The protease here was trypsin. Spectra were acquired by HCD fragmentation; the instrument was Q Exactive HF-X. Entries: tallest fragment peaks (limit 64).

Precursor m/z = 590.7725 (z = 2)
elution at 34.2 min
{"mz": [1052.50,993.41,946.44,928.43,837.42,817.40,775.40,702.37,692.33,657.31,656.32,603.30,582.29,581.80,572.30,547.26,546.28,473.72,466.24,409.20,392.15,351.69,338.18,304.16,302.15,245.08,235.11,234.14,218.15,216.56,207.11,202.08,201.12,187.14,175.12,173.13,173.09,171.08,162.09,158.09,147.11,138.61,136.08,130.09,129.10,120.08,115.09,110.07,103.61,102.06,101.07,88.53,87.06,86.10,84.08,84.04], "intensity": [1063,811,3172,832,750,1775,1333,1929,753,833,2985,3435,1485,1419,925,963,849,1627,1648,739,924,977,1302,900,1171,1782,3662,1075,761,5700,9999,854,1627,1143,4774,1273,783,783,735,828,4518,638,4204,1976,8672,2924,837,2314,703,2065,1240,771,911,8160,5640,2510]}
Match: SFEDVHQYR
P(correct): 0.99
Could also be: none close
Formula: C52H73N15O17
Monoisotopic mass: 1179.5309 Da
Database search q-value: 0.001
Observed mass: 1179.530 Da
Order not shown by the fragments: none
Peak annotations:
| m/z | ion |
|---|---|
| 84.04 | immonium E-H2O |
| 101.07 | immonium Q |
| 102.06 | immonium E |
| 110.07 | immonium H |
| 120.08 | immonium F |
| 136.08 | immonium Y |
| 158.09 | y1-NH3 |
| 175.12 | y1 |
| 207.11 | a2 |
| 235.11 | b2 |
| 245.08 | internal ED |
| 302.15 | y4^2 |
| 338.18 | y2 |
| 351.69 | y5^2 |
| 409.20 | y6^2 |
| 466.24 | y3 |
| 473.72 | y7^2 |
| 547.26 | y8^2 |
| 603.30 | y4 |
| 702.37 | y5 |
| 817.40 | y6 |
| 928.43 | y7-H2O |
| 946.44 | y7 |